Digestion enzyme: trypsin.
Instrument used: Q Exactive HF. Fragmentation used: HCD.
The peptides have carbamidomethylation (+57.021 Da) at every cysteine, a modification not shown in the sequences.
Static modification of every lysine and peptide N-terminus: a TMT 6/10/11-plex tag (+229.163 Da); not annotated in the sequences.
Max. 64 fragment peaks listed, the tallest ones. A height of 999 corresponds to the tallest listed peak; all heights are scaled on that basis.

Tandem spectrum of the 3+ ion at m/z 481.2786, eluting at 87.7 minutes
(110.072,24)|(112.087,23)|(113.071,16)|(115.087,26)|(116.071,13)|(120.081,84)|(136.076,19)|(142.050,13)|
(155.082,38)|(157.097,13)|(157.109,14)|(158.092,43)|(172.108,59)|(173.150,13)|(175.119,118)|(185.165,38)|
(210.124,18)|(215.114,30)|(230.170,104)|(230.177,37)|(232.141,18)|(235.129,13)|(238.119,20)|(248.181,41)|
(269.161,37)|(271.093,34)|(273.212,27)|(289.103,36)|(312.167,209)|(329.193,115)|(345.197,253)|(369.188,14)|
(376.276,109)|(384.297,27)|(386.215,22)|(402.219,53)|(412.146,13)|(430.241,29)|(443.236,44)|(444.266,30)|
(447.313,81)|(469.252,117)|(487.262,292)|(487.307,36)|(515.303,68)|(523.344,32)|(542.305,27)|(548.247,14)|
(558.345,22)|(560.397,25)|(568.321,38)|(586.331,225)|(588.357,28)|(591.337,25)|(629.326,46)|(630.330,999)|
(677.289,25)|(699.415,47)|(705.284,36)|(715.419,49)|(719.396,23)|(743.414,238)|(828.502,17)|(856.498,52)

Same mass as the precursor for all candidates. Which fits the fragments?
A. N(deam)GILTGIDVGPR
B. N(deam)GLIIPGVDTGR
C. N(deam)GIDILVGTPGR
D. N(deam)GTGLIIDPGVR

Pick C, N(deam)GIDILVGTPGR. b and y ions matched: 5 for A, 5 for B, 13 for C and 3 for D.

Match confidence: 0.99
Matched peaks: 112.087 is immonium R-NH3; 155.082 is PG internal; 157.097 is VG internal; 157.109 is y1-H2O; 158.092 is y1-NH3; 175.119 is y1; 215.114 is y2-NH3; 230.170 is intact tag; 232.141 is y2; 235.129 is y5-H2O++; 312.167 is y3-NH3; 329.193 is y3; 345.197 is b1; 402.219 is b2; 430.241 is y4; 469.252 is y5-H2O; 487.262 is y5; 487.307 is a3; 515.303 is b3; 568.321 is y6-H2O; 586.331 is y6; 630.330 is b4; 699.415 is y7; 715.419 is a5; 743.414 is b5; 828.502 is a6; 856.498 is b6